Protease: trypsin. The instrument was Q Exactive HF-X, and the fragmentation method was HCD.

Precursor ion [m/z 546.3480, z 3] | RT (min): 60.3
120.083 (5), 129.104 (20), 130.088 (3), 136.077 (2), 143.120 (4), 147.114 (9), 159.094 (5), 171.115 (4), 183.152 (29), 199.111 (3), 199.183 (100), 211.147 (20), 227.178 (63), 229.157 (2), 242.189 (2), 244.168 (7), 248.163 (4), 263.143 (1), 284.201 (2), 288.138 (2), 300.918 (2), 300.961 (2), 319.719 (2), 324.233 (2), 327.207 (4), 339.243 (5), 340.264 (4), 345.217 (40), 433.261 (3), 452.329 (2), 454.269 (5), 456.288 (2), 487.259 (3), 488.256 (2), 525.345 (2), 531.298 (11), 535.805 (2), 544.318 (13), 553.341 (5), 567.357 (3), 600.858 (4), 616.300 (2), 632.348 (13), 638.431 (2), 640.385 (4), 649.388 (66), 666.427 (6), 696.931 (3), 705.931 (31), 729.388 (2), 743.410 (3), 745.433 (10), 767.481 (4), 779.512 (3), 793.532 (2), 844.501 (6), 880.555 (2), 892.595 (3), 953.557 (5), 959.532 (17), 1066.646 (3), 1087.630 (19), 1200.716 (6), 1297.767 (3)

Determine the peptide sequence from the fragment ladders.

Neutral precursor mass: 1636.022 Da, from m/z 546.3480 at charge 3+.

y-ion ladder, read starting at the C-terminus, from H2O plus a proton (19.018):
y1 147.114: +128.096 = K
y2 248.163: +101.049 = T
y3 345.217: +97.054 = P
y4 531.298: +186.081 = W
y5 632.348: +101.050 = T
y6 745.433: +113.085 = L/I
y7 844.501: +99.068 = V
y8 959.532: +115.031 = D
y9 1087.630: +128.098 = K
y10 1200.716: +113.086 = L/I
y11 1297.767: +97.051 = P
From the end of the y ladder to the whole peptide (MH+): 339.26 = a gap, left open

b fragments, read from the N-terminus, starting with one proton (1.007):
b2 227.178: +226.171 = perhaps L/I + L/I
b3 340.264: +113.086 = L/I
b(n) 793.532: +453.268 = a gap, left open
b(n) 892.595: +99.063 = V

Result: <226.171>LPLKDVLTWPTK, incomplete where a mass is shown. L is written for L/I.

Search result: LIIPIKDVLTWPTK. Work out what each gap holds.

- LI: calculated 226.168, observed 226.171
Calculated mass 1635.996 Da; observed 1636.022 Da.

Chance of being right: 0.99
Matched peaks: 129.104 (y1-H2O+) | 130.088 (y1-NH3+) | 147.114 (y1+) | 159.094 (W immonium) | 171.115 (int PT-CO) | 183.152 (int IP-CO) | 199.111 (int PT) | 199.183 (a2+) | 211.147 (int IP) | 227.178 (b2+) | 242.189 (int IK) | 248.163 (y2+) | 288.138 (int TW) | 324.233 (int IIP) | 327.207 (y3-H2O+) | 339.243 (int PIK) | 340.264 (b3+) | 345.217 (y3+) | 433.261 (y11+++) | 452.329 (int IPIK) | 454.269 (int PIKD) | 456.288 (int IKDV) | 531.298 (y4+) | 535.805 (y9-NH3++) | 544.318 (y9++) | 553.341 (int PIKDV) | 600.858 (y10++) | 632.348 (y5+) | 640.385 (y11-H2O++) | 649.388 (y11++) | 666.427 (int PIKDVL) | 696.931 (y12-H2O++) | 705.931 (y12++) | 745.433 (y6+) | 793.532 (b7+) | 844.501 (y7+) | 892.595 (b8+) | 959.532 (y8+) | 1087.630 (y9+) | 1200.716 (y10+) | 1297.767 (y11+)